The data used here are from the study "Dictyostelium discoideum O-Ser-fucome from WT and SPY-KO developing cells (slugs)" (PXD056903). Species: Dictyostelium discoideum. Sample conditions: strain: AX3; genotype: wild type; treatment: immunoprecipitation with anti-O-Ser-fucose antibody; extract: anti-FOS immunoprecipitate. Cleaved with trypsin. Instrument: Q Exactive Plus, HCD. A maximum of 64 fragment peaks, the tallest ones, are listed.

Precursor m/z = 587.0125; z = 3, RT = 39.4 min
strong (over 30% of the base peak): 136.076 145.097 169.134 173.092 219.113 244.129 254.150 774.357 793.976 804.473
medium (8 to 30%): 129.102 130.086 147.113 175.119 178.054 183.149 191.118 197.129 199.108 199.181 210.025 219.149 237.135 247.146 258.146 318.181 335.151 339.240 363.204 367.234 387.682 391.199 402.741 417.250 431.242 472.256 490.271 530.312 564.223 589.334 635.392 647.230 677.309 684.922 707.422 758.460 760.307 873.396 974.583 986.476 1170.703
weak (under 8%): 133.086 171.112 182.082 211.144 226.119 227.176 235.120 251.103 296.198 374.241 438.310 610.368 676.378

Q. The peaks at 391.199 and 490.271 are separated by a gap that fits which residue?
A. That is a gap of 99.072, so it matches valine (V) (residue mass 99.068).

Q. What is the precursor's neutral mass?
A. With 1.00728 as the proton mass, (m/z − 1.00728) × 3 = 1758.016 Da.

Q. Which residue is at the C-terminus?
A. K = lysine.

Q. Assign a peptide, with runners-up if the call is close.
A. {"TAAFVVPVGLPPHVVQK": "confident, 99%"}

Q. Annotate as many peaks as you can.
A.
129.102	y1-H2O+
130.086	y1-NH3+
145.097	a2+
147.113	y1+
169.134	int. VP-CO
171.112	int. GL
173.092	b2+
183.149	int. LP-CO
191.118	int. AF-CO
197.129	int. VP
211.144	int. LP
219.113	int. AF
219.149	int. FV-CO
226.119	b3-H2O+
235.120	int. PH
237.135	int. HV
244.129	b3+
247.146	int. FV
254.150	int. PVG
258.146	y2-NH3+
296.198	int. VVP
318.181	int. AFV
363.204	a4+
367.234	int. PVGL
374.241	y3+
391.199	b4+
402.741	y7++
417.250	int. AFVV
431.242	int. PPHV
472.256	b5-H2O+
490.271	b5+
530.312	int. PPHVV
589.334	b6+
610.368	y5+
635.392	y12++
684.922	y13++
707.422	y6+
758.460	y14++
793.976	y15++
804.473	y7+
974.583	y9+
1170.703	y11+

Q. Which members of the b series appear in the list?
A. b2, b3, b4, b5 and b6.

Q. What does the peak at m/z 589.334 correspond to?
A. Ion b6+ is the peak at m/z 589.334: the first 6 residues (TAAFVV), charge 1+.

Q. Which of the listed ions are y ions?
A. y1, y3, y5, y6, y7, y9, y11, y12, y13, y14 and y15.